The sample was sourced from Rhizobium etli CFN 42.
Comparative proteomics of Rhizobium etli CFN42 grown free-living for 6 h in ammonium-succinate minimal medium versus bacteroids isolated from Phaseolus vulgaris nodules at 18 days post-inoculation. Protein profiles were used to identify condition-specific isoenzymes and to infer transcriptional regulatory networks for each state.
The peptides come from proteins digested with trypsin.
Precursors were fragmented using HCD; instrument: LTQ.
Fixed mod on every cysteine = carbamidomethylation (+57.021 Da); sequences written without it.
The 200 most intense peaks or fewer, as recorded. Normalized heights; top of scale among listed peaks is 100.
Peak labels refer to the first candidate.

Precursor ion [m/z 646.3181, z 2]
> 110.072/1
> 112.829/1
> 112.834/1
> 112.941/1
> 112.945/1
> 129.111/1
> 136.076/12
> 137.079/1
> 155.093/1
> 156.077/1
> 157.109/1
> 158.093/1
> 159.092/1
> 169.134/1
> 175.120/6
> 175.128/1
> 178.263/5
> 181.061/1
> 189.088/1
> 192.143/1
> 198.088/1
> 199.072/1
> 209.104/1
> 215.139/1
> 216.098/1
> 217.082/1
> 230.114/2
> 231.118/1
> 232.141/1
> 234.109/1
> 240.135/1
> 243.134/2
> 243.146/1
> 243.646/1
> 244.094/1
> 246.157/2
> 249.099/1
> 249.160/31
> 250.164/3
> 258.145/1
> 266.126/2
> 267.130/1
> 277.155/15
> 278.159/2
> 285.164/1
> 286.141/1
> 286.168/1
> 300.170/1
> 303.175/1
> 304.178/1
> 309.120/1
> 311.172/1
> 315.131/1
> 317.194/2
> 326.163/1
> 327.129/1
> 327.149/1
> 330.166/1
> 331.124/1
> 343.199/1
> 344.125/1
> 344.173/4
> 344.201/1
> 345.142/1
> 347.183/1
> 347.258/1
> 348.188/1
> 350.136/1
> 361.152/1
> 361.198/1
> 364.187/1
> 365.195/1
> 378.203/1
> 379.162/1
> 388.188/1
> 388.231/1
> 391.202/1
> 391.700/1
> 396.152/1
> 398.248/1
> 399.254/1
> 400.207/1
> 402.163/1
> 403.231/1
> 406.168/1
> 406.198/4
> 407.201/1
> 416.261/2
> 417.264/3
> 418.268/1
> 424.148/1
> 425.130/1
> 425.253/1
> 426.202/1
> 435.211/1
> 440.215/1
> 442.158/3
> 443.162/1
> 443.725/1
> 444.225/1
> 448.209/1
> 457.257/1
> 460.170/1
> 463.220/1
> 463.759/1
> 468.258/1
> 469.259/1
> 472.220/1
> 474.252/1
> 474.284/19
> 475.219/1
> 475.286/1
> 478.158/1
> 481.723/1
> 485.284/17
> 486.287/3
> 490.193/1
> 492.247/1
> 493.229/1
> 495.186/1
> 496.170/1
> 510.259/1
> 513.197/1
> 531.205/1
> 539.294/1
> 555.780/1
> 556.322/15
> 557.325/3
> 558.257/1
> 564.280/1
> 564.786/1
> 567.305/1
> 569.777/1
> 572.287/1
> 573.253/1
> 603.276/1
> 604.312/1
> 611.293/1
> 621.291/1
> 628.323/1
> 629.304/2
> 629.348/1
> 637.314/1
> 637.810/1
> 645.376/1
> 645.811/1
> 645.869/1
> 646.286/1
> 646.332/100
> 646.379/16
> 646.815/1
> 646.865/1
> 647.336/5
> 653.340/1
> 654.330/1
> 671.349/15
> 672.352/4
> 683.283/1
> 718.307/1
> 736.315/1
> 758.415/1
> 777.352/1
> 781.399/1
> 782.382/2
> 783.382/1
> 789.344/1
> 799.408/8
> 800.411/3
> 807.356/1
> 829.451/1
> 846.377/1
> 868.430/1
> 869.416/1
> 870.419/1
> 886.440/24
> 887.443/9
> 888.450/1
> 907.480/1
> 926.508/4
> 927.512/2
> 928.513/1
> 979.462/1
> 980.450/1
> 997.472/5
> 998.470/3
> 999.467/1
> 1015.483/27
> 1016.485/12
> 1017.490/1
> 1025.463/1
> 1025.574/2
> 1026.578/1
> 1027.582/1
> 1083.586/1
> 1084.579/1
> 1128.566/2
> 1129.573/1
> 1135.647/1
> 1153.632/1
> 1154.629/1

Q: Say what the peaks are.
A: 249.160 = a2, 1015.483 = y10, 886.440 = y9, 485.284 = y5, 556.322 = y6, 671.349 = y7, 277.155 = b2, 136.076 = immonium Y, 1016.485 = y10 13C, 887.443 = y9 13C, 799.408 = y8, 175.120 = y1, 997.472 = y10-18, 672.352 = y7 13C, 406.198 = b3, 250.164 = a2 13C, 486.287 = y5 13C, 557.325 = y6 13C, 998.470 = y10-18 13C, 800.411 = y8 13C, 243.134 = LE internal, 1128.566 = y11, 782.382 = y8-17, 278.159 = b2 13C, 246.157 = y2, 317.194 = y3, 603.276 = b5-18, 327.129 = ESQ-18 internal, 869.416 = y9-17, 468.258 = y5-17, 216.098 = SQ internal, 199.072 = ES-18 internal, 1129.573 = y11 13C, 137.079 = immonium Y 13C, 215.139 = LE-28 internal, 391.202 = y8-18(2+), 493.229 = b4, 388.231 = y4, 868.430 = y9-18, 1017.490 = y10 13C2, 475.219 = b4-18, 158.093 = y1-17, 331.124 = SQD internal, 444.225 = y9(2+) 13C, 888.450 = y9 13C2, 443.725 = y9(2+), 460.170 = ESQD internal, 407.201 = b3 13C, 999.467 = y10-18 13C2, 345.142 = ESQ internal, 244.094 = QD internal, 736.315 = b6, 388.188 = b3-18, 870.419 = y9-17 13C, 402.163 = SQDA internal, 783.382 = y8-17 13C, 217.082 = ES internal, 378.203 = a3, 330.166 = LES internal, 300.170 = y3-17, 198.088 = SQ-18 internal, 637.314 = parent-18(2+), 781.399 = y8-18, 240.135 = APA internal, 311.172 = APAA internal, 189.088 = ES-28 internal, 539.294 = y6-17, 315.131 = QDA internal, 621.291 = b5, 400.207 = y8(2+), 555.780 = y11-18(2+), 391.700 = y8-18(2+) 13C, 807.356 = b7, 653.340 = y7-18, 435.211 = y9-17(2+), 564.786 = y11(2+), 718.307 = b6-18, 789.344 = b7-18, 157.109 = y1-18, 469.259 = y5-17 13C

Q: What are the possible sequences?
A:
1. YLESQDAPAAAR (99%)

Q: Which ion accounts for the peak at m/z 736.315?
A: Peak m/z 736.315 -> b6: the first 6 residues (YLESQD), charge 1+.

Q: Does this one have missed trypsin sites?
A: No.

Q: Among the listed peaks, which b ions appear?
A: b2, b3, b4, b5, b6 and b7.

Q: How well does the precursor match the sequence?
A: Theoretical m/z 646.3175; mass error +0.9 ppm.